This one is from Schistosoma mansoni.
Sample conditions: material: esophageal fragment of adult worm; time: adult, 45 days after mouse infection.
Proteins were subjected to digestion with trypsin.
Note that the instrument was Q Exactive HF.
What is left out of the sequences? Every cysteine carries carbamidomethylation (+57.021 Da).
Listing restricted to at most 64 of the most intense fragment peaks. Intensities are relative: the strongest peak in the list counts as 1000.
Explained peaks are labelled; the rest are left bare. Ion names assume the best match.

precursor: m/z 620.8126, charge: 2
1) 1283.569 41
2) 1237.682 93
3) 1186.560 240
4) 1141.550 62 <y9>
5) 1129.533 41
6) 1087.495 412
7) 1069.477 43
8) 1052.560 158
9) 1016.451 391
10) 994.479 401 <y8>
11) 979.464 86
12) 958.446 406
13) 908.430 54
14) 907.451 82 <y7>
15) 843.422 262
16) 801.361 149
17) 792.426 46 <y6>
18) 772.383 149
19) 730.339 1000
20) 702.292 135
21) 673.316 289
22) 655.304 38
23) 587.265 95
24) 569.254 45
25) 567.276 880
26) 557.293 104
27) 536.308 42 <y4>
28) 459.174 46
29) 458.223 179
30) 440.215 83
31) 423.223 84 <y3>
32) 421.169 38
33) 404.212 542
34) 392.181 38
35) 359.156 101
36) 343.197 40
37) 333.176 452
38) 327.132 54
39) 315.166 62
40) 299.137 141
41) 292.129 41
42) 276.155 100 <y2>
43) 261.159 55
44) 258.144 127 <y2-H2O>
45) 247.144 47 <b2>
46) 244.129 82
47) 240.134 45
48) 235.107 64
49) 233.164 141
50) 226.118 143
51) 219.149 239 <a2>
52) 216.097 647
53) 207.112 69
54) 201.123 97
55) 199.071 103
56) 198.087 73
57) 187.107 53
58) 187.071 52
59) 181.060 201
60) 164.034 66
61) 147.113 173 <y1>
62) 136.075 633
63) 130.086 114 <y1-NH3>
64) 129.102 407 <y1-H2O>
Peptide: VFSDQQLFEK [strong]
Chemical formula: C57H85N13O18; Calculated monoisotopic mass: 1239.6136 Da; Precursor error: -2.3 ppm; Share of listed intensity explained: 17%; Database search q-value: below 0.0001; Protein match: Hexokinase (Q26609); Protein positions: 2-11; Order not fixed by the main ion series: none
Further peaks fit a co-eluting peptide: SQVDKDVEDLYYAGEK, charge 3, m/z 620.29; its peaks: b2 = 216.097 | b3 = 315.166 | y3 = 333.176 | y4 = 404.212 | y5 = 567.276 | b6 = 673.316 | y6 = 730.339 | b7 = 772.383 | y7 = 843.422 | y8 = 958.446 | b9 = 1016.451 | y9 = 1087.495 | b10 = 1129.533 | y10 = 1186.560